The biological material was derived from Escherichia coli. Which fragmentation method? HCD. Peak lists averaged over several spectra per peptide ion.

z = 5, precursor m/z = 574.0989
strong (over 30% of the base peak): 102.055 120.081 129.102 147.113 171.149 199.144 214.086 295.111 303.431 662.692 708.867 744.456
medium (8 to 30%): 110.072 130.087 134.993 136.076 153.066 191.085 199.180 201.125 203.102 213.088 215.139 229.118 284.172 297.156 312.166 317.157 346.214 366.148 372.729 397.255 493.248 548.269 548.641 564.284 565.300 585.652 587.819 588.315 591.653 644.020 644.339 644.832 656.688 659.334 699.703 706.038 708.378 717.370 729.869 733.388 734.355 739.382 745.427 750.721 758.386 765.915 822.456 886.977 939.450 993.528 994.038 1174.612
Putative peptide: VVFM(ox)ASTEGGVEIEKVAEETPHLIHK - 99%
Modifications: oxidation on M4
Formula: C127H204N32O41S
Matched intensity: 60%
Cleavages seen: 14 of 25
Source protein: Succinate--CoA ligase [ADP-forming] subunit beta (sucC, P0A836)
Location: 121-146
Residues the ladder does not order: T7-E8, G9-V11, E14-V16, A17-T20, P21-L23
Assignments: E immonium 102.055; H immonium 110.072; F immonium 120.081; y(1)-H2O 129.102; y(1)-NH3 130.087; y(1) 147.113; a(2) 171.149; b(2) 199.144; internal VE-CO 201.125; internal VE 229.118; y(2) 284.172; internal FM(ox) 295.111; b(3) 346.214; internal FM(ox)A 366.148; y(6)++ 372.729; y(3) 397.255; b(4) 493.248; y(14)+++ 548.641; b(5) 564.284; y(10)++ 587.819; y(10)++ isotope 588.315; y(15)+++ 591.653; y(18)+++ 662.692; precursor++++ 717.370; b(7)-H2O 734.355; y(20)+++ 739.382; y(6) 744.456; y(13)++ 765.915; y(14)++ 822.456; y(15)++ 886.977; y(18)++ 993.528; y(18)++ isotope 994.038; y(10) 1174.612